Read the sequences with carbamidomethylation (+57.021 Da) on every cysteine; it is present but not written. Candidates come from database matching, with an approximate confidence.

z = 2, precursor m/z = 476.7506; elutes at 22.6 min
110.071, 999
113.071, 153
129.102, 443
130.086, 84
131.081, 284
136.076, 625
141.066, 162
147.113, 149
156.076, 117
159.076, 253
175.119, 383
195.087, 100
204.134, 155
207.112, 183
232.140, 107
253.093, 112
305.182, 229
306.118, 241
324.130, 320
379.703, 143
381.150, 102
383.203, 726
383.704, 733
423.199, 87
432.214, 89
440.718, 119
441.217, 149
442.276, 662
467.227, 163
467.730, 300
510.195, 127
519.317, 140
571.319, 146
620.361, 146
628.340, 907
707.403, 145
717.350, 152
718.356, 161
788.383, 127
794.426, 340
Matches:
- GTSSTTITGK (prob. 0.99)
Mods: none; Chemical formula: C38H69N11O17; Theoretical neutral mass: 951.4873 Da; Precursor mass error: -0.7 ppm; Share of listed intensity explained: 23%; Bonds covered: 6 of 9; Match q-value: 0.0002; Source protein: Plasminogen (Plg, P20918); Location: 387-396
Fragment annotation:
129.102  y1-H2O
130.086  y1-NH3
131.081  a2
141.066  b2-H2O
147.113  y1
159.076  b2
204.134  y2
305.182  y3
519.317  y5
620.361  y6
788.383  b9-H2O
794.426  y8

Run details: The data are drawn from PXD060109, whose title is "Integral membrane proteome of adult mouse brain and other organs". The specimen is from Mus musculus. Conditions of this sample: genotype: wild type; material: bladder; extract: integral membrane fraction (carbonate-extracted); time: adult. Enzyme: trypsin.